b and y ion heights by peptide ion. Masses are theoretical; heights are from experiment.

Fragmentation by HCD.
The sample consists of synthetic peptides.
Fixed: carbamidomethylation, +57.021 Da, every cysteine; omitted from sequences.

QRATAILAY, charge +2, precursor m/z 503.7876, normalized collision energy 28
pic 182.081 / 890 <y1>
pic 253.118 / 650 <y2>
pic 264.648 / 10 <b5^2+>
pic 321.190 / 180 <b6^2+>
pic 366.202 / 50 <y3>
pic 377.732 / 290 <b7^2+>
pic 413.251 / 50 <b8^2+>
pic 457.252 / 10 <b4>
pic 528.289 / 190 <b5>
pic 641.373 / 1000 <b6>
pic 754.457 / 850 <b7>
pic 825.494 / 450 <b8>

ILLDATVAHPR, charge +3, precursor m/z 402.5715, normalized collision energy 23
pic 227.175 / 320 <b2>
pic 240.638 / 10 <y4^2+>
pic 272.172 / 140 <y2>
pic 290.172 / 20 <y5^2+>
pic 340.696 / 60 <y6^2+>
pic 376.214 / 200 <y7^2+>
pic 409.231 / 120 <y3>
pic 433.728 / 280 <y8^2+>
pic 480.268 / 240 <y4>
pic 490.270 / 1000 <y9^2+>
pic 546.812 / 310 <y10^2+>
pic 579.336 / 130 <y5>
pic 680.384 / 100 <y6>
pic 751.421 / 80 <y7>
pic 866.448 / 100 <y8>

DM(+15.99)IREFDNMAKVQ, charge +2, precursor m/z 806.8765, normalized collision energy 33
pic 147.076 / 1000 <y1>
pic 246.145 / 610 <y2>
pic 263.070 / 160 <b2>
pic 374.240 / 530 <y3>
pic 445.277 / 120 <y4>
pic 462.200 / 60 <b7^2+>
pic 519.221 / 400 <b8^2+>
pic 532.255 / 60 <b4>
pic 584.742 / 120 <b9^2+>
pic 690.360 / 80 <y6>
pic 733.842 / 580 <b12^2+>
pic 808.366 / 100 <b6>
pic 923.393 / 470 <b7>
pic 1037.436 / 600 <b8>
pic 1168.476 / 320 <b9>
pic 1239.513 / 790 <b10>
pic 1367.608 / 90 <b11>

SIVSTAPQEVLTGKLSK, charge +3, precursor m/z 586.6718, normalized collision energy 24
pic 201.123 / 290 <b2>
pic 300.192 / 60 <b3>
pic 387.224 / 10 <b4>
pic 600.353 / 200 <y11^2+>
pic 633.393 / 10 <y6>
pic 635.872 / 90 <y12^2+>
pic 686.396 / 140 <y13^2+>
pic 729.912 / 550 <y14^2+>
pic 746.477 / 20 <y7>
pic 779.446 / 1000 <y15^2+>
pic 1199.699 / 40 <y11>

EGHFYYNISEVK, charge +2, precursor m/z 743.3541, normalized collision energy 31
pic 147.113 / 370 <y1>
pic 246.181 / 500 <y2>
pic 324.130 / 1000 <b3>
pic 375.224 / 90 <y3>
pic 456.188 / 60 <b7^2+>
pic 462.256 / 350 <y4>
pic 471.199 / 300 <b4>
pic 512.730 / 30 <b8^2+>
pic 556.246 / 30 <b9^2+>
pic 575.340 / 110 <y5>
pic 634.262 / 190 <b5>
pic 650.322 / 490 <y10^2+>
pic 678.833 / 90 <y11^2+>
pic 689.383 / 180 <y6>
pic 797.325 / 120 <b6>
pic 852.446 / 410 <y7>
pic 911.368 / 260 <b7>
pic 1015.509 / 680 <y8>
pic 1024.452 / 150 <b8>
pic 1111.484 / 50 <b9>
pic 1162.578 / 620 <y9>
pic 1240.527 / 100 <b10>
pic 1299.637 / 20 <y10>
pic 1339.595 / 30 <b11>

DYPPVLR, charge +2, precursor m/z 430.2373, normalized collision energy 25
pic 175.119 / 20 <y1>
pic 242.666 / 50 <y4^2+>
pic 279.098 / 50 <b2>
pic 291.192 / 1000 <y5^2+>
pic 387.271 / 10 <y3>
pic 484.324 / 250 <y4>
pic 581.377 / 510 <y5>

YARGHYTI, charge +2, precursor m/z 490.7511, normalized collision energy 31
pic 132.102 / 60 <y1>
pic 233.150 / 270 <y2>
pic 235.108 / 10 <b2>
pic 293.148 / 230 <b5^2+>
pic 374.680 / 320 <b6^2+>
pic 391.209 / 40 <b3>
pic 425.204 / 380 <b7^2+>
pic 448.230 / 30 <b4>
pic 585.289 / 1000 <b5>
pic 746.394 / 20 <y6>
pic 748.353 / 230 <b6>
pic 817.432 / 30 <y7>
pic 849.400 / 30 <b7>

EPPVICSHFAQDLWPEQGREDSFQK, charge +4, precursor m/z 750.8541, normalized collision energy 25
pic 147.113 / 30 <y1>
pic 227.103 / 50 <b2>
pic 275.171 / 10 <y2>
pic 440.877 / 40 <y11^3+>
pic 502.904 / 20 <y12^3+>
pic 509.272 / 50 <y4>
pic 547.765 / 20 <y9^2+>
pic 660.813 / 550 <y11^2+>
pic 694.329 / 750 <y17^3+>
pic 740.015 / 60 <y18^3+>
pic 753.852 / 250 <y12^2+>
pic 769.026 / 100 <y19^3+>
pic 810.394 / 110 <y13^2+>
pic 822.370 / 720 <y20^3+>
pic 860.064 / 650 <y21^3+>
pic 860.392 / 820 <b22^3+>
pic 867.908 / 120 <y14^2+>
pic 893.087 / 180 <y22^3+>
pic 920.429 / 30 <b8>
pic 925.438 / 1000 <y23^3+>
pic 931.937 / 70 <y15^2+>
pic 967.456 / 90 <y16^2+>
pic 1040.990 / 60 <y17^2+>
pic 1109.519 / 20 <y18^2+>
pic 1153.035 / 30 <y19^2+>
pic 1233.051 / 10 <y20^2+>
pic 1289.593 / 10 <y21^2+>
pic 1290.085 / 20 <b22^2+>
pic 1320.618 / 50 <y11>
pic 1363.619 / 40 <b23^2+>

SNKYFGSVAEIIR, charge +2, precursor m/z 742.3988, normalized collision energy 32
pic 175.119 / 70 <y1>
pic 202.082 / 60 <b2>
pic 288.203 / 30 <y2>
pic 330.177 / 120 <b3>
pic 401.287 / 50 <y3>
pic 493.241 / 300 <b4>
pic 530.330 / 20 <y4>
pic 601.367 / 100 <y5>
pic 640.309 / 80 <b5>
pic 641.861 / 170 <y11^2+>
pic 697.330 / 20 <b6>
pic 698.883 / 10 <y12^2+>
pic 700.435 / 70 <y6>
pic 787.467 / 100 <y7>
pic 844.489 / 600 <y8>
pic 991.557 / 1000 <y9>
pic 1154.620 / 670 <y10>
pic 1282.715 / 30 <y11>

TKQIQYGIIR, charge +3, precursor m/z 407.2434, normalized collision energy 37
pic 175.119 / 560 <y1>
pic 230.150 / 280 <b2>
pic 288.203 / 380 <y2>
pic 358.208 / 440 <b3>
pic 401.287 / 180 <y3>
pic 458.309 / 1000 <y4>
pic 471.293 / 120 <b4>
pic 599.351 / 20 <b5>
pic 621.372 / 620 <y5>
pic 749.430 / 50 <y6>
pic 862.515 / 30 <y7>

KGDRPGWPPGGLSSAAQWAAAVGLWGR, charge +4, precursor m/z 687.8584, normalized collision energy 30
pic 175.119 / 60 <y1>
pic 232.140 / 60 <y2>
pic 418.220 / 119 <y3>
pic 447.733 / 12 <b8^2+>
pic 512.264 / 60 <b16^3+>
pic 531.304 / 107 <y4>
pic 553.281 / 48 <b11^2+>
pic 554.950 / 12 <b17^3+>
pic 588.325 / 655 <y5>
pic 609.823 / 36 <b12^2+>
pic 611.326 / 24 <b6>
pic 616.976 / 83 <b18^3+>
pic 640.655 / 95 <b19^3+>
pic 653.339 / 24 <b13^2+>
pic 664.334 / 36 <b20^3+>
pic 678.862 / 60 <y13^2+>
pic 687.394 / 964 <y6>
pic 696.855 / 60 <b14^2+>
pic 732.373 / 190 <b15^2+>
pic 758.431 / 298 <y7>
pic 767.892 / 262 <b16^2+>
pic 797.405 / 83 <b7>
pic 822.436 / 12 <y16^2+>
pic 829.468 / 464 <y8>
pic 831.921 / 1000 <b17^2+>
pic 900.505 / 274 <y9>
pic 924.961 / 119 <b18^2+>
pic 960.479 / 95 <b19^2+>
pic 995.998 / 71 <b20^2+>
pic 1031.516 / 143 <b21^2+>
pic 1086.584 / 95 <y10>
pic 1109.561 / 24 <b23^2+>

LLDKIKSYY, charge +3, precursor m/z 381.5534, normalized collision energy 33
pic 182.081 / 1000 <y1>
pic 227.175 / 90 <b2>
pic 342.202 / 40 <b3>
pic 345.145 / 170 <y2>
pic 401.229 / 150 <y6^2+>
pic 432.177 / 40 <y3>
pic 458.742 / 130 <y7^2+>
pic 470.297 / 240 <b4>
pic 515.284 / 80 <y8^2+>
pic 560.271 / 340 <y4>
pic 583.381 / 50 <b5>
pic 673.356 / 170 <y5>
pic 801.451 / 100 <y6>
pic 916.477 / 80 <y7>

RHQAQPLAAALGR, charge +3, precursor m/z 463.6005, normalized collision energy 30
pic 175.119 / 80 <y1>
pic 211.617 / 120 <b3^2+>
pic 232.140 / 50 <y2>
pic 247.135 / 160 <b4^2+>
pic 294.167 / 90 <b2>
pic 311.164 / 750 <b5^2+>
pic 345.224 / 90 <y3>
pic 359.691 / 220 <b6^2+>
pic 384.740 / 110 <y8^2+>
pic 416.262 / 200 <y4>
pic 422.226 / 80 <b3>
pic 451.751 / 80 <b8^2+>
pic 487.299 / 450 <y5>
pic 493.263 / 320 <b4>
pic 558.336 / 1000 <y6>
pic 621.322 / 830 <b5>
pic 671.420 / 200 <y7>
pic 768.473 / 570 <y8>
pic 831.458 / 10 <b7>